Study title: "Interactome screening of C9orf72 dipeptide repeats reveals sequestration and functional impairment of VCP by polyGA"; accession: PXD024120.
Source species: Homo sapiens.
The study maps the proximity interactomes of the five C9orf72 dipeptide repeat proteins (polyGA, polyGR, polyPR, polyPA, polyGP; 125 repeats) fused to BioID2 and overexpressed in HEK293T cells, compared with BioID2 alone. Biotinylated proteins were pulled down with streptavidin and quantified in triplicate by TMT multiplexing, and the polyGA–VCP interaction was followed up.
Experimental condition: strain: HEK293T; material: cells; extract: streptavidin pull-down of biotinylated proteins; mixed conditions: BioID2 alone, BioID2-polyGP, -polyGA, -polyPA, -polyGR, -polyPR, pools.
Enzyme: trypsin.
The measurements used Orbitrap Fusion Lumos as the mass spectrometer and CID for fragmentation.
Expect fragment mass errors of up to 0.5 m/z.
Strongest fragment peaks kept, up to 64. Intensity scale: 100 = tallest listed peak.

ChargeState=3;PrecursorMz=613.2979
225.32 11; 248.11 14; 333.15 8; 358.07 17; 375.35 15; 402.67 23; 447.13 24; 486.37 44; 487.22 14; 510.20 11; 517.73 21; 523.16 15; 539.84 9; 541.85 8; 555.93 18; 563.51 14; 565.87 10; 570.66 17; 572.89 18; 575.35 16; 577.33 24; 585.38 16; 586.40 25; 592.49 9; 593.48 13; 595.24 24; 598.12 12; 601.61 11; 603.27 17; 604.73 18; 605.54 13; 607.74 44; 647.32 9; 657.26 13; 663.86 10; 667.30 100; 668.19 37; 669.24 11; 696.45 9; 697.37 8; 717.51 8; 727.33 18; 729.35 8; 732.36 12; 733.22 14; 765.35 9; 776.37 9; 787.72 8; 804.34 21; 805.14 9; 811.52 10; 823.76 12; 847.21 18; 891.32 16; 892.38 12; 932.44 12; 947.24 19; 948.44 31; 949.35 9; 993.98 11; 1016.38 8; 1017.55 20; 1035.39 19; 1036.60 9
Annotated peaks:
- y3, 333.15
- y4, 447.13
- y6, 667.30
- y7, 804.34
- y7 2+, 402.67
- y8, 891.32
- y9, 948.44
- b2, 486.37
- b5, 727.33
- b8 2+, 517.73
- b9 2+, 586.40
- b11 2+, 696.45
- b9-H2O 2+, 577.33
- b2 13C, 487.22
- y6 13C, 668.19
- y7 13C, 805.14
- y9 13C, 949.35
Candidate: [TMT6plex]-QQPSGYGSHGYNTGR
Probability: 0.99
Precursor error: +0.7 ppm; Explained intensity: 41%; Cleavages seen: 8 of 14; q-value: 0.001; Protein match: Isoform 2 of Ubiquitin-associated protein 2-like (UBAP2L, Q14157-1); Position in protein: 955-969; Organism: Homo sapiens